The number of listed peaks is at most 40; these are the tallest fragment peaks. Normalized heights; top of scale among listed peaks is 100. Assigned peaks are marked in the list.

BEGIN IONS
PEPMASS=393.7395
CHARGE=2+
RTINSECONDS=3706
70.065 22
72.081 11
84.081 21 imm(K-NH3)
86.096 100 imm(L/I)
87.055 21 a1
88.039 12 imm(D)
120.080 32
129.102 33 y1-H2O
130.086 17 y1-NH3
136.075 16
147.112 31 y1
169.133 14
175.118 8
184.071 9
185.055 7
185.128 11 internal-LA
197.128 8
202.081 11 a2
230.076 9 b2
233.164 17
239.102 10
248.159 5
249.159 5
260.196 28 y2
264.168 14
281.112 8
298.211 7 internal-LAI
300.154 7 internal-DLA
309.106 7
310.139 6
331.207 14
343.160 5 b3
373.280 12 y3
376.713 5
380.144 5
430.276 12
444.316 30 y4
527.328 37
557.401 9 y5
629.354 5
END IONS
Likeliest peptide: NDLAILK
Match probability: 95%
Next best: NDIALIK (confidence 5%)
I/L variants: identical fragment masses.
Monoisotopic mass: 785.4647 Da; Bonds covered: 5 of 6; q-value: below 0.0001; Observed mass: 785.464 Da

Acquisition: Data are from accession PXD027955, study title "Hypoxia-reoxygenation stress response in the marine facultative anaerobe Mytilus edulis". Derived from Mytilus edulis. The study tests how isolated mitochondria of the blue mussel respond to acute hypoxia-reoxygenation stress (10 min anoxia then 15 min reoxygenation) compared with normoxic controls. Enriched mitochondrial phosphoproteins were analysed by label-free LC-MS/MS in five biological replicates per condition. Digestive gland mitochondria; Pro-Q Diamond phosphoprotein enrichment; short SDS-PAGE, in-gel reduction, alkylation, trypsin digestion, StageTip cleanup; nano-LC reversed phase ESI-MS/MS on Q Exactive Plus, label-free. Cleaved with trypsin.